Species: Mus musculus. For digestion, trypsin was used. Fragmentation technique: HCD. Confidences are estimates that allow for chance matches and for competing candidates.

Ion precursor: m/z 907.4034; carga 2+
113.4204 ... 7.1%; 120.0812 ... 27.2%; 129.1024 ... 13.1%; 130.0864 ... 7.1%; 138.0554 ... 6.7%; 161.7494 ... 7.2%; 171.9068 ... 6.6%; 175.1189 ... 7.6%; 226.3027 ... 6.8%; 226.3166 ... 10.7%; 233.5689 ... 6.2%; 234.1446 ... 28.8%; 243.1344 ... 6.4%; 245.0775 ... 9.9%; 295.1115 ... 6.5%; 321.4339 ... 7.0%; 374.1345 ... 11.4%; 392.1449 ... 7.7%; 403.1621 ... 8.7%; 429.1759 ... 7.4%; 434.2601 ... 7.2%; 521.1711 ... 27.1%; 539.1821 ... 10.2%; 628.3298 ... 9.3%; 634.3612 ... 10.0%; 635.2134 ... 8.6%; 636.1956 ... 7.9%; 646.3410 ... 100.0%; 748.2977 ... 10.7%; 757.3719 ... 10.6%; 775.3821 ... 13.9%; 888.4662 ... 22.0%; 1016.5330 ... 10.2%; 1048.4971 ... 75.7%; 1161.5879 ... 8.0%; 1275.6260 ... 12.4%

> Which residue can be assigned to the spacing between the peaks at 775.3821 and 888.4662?
gap=113.0841; residue=leucine or isoleucine (L/I); residue mass=113.0841

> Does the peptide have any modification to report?
Yes, record oxidation on M4 and carbamidomethylation on C7.

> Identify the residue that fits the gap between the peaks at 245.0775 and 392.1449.
Gap of 147.0674 observed, consistent with residue mass 147.0684 for phenylalanine (F).

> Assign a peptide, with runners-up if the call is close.
EDFM(+15.99)NIC(+57.02)IEPDTVSK
Confidence: almost certain, 99%

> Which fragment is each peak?
120.0812 [imm F]; 129.1024 [y1-H2O]; 130.0864 [y1-NH3]; 234.1446 [y2]; 243.1344 [internal-IE]; 245.0775 [b2]; 295.1115 [internal-FM(+15.99)]; 374.1345 [b3-H2O]; 392.1449 [b3]; 403.1621 [internal-C(+57.02)IE]; 434.2601 [y4]; 521.1711 [b4-H2O]; 539.1821 [b4]; 628.3298 [y6-H2O]; 635.2134 [b5-H2O]; 636.1956 [b5-NH3]; 646.3410 [y6]; 748.2977 [b6-H2O]; 757.3719 [y7-H2O]; 775.3821 [y7]; 888.4662 [y8]; 1048.4971 [y9]; 1161.5879 [y10]; 1275.6260 [y11]